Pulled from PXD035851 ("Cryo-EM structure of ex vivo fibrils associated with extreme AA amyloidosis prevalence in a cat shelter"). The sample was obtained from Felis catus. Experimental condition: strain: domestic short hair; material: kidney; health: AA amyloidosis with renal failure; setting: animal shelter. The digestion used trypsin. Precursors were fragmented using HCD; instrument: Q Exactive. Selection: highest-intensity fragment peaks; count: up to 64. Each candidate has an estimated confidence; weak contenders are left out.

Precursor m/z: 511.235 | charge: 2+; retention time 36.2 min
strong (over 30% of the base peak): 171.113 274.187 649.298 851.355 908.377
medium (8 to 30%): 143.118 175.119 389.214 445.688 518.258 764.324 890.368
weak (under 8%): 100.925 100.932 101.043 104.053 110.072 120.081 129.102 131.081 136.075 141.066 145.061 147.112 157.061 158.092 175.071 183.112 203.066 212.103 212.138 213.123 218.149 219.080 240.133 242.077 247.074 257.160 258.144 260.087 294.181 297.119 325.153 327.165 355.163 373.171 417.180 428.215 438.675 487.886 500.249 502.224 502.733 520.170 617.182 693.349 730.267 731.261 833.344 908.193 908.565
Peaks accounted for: y1 = 175.12, y2 = 274.19, y3 = 389.21, y4 = 518.26, y5 = 649.30, y5++ = 325.15, y6 = 764.32, y7 = 851.36, y8 = 908.38, b2 = 171.11, b3 = 258.14, b4 = 373.17, y1-NH3 = 158.09, y2-NH3 = 257.16, y4-H2O = 500.25, y7-H2O = 833.34, y7-H2O++ = 417.18, y8-H2O = 890.37, y8-H2O++ = 445.69, b3-H2O = 240.13, b4-H2O = 355.16, b7-H2O = 730.27, a2 = 143.12, precursor-H2O++ = 502.22, int(GS) = 145.06, int(SD-CO) = 175.07, int(SD) = 203.07, int(DM-CO) = 219.08, int(GSD-H2O) = 242.08, int(DM) = 247.07, int(GSD) = 260.09, Imm-M = 104.05
Possible sequences: {"LGSDMEDVR": 0.99}
Calculated monoisotopic mass: 1020.4546 Da; Intensity explained: 89%; Cleavages seen: 8 of 8; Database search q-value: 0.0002; Protein's organism: Felis catus